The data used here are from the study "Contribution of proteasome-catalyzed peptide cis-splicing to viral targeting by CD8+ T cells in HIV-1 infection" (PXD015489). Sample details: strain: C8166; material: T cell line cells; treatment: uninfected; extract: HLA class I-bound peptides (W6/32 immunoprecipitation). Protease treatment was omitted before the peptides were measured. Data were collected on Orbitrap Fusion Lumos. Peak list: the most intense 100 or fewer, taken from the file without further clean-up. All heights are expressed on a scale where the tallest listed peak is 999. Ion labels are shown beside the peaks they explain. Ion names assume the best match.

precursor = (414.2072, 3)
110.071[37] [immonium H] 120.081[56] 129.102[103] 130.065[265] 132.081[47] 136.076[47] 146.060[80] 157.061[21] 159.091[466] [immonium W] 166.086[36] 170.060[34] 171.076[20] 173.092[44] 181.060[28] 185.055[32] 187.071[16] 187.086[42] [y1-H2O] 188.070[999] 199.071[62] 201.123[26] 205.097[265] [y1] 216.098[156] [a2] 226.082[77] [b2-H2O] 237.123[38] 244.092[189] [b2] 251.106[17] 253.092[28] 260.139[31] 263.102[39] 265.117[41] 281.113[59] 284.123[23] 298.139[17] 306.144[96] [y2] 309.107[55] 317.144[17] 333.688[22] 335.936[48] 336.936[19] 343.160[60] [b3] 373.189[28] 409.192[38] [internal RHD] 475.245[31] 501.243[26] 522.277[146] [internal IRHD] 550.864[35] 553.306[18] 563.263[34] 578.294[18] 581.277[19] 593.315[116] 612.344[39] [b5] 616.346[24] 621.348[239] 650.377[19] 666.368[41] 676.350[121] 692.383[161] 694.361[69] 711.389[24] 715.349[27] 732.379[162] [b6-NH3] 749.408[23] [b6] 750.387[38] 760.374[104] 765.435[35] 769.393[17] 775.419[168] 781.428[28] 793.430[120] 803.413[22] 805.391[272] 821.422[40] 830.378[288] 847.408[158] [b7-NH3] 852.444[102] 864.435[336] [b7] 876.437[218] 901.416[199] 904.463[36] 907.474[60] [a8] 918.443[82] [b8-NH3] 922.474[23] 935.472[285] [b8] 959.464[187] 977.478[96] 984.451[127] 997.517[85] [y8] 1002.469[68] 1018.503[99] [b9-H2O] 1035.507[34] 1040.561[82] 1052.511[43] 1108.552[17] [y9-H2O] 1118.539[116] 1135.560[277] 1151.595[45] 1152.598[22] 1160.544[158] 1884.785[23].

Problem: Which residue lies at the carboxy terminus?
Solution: It is tryptophan (W).

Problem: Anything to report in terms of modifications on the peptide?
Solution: Negative.

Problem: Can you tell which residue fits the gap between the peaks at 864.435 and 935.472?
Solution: The difference is 71.037, which corresponds to alanine (A), residue mass 71.037.

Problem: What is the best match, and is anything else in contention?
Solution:
1) NEVIRHDATW 99%

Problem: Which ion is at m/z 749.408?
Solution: The peak at m/z 749.408 comes from b6, that is, the first 6 residues (NEVIRH), charge 1+.

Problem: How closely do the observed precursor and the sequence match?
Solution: The m/z should be 414.2072 in theory, so the error is +0.1 ppm.